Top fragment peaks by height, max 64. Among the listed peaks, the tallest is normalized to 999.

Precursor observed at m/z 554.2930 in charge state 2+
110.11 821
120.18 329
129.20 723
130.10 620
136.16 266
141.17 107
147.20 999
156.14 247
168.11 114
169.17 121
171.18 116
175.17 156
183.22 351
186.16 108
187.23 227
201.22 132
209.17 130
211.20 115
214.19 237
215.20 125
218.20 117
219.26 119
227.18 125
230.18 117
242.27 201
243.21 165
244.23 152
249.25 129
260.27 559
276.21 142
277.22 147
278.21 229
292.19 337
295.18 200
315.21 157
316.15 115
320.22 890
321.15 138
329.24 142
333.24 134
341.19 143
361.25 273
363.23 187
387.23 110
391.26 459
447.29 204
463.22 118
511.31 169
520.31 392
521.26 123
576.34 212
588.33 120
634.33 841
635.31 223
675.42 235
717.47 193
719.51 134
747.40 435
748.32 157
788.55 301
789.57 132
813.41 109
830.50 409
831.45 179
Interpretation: [Gln->pyro-Glu]-QAHAENITLK (confident, 99%)
Modified residues: cyclisation to pyroglutamate on the N-terminus | Molecular formula: C48H78N14O16 | Precursor error: -0.5 ppm | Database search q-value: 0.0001 | Source protein: fumarate hydratase (LOC724321, A0A7M7MPS0) | Residues: 474-483 | Order not fixed by the main ion series: Q1-A2
Explained peaks: 147.20 = y1, 320.22 = b3, 634.33 = b6, 110.11 = immonium H, 129.20 = y1-18, 260.27 = y2, 391.26 = b4, 747.40 = b7, 830.50 = b8-18, 520.31 = b5, 183.22 = b2, 292.19 = a3, 788.55 = y7, 361.25 = y3, 635.31 = b6 13C, 242.27 = y2-18, 717.47 = y6, 363.23 = a4, 748.32 = b7 13C, 789.57 = y7 13C, 521.26 = b5 13C, 588.33 = y5

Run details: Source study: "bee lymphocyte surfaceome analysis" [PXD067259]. The sample is from Apis mellifera. The sample: material: hemocytes; extract: cell-surface tryptic shaving peptides. Proteolysis was carried out with trypsin. The measurements used Orbitrap Exploris 240 as the mass spectrometer and HCD for fragmentation. Low-resolution MS/MS; allow 0.5 m/z on fragment masses.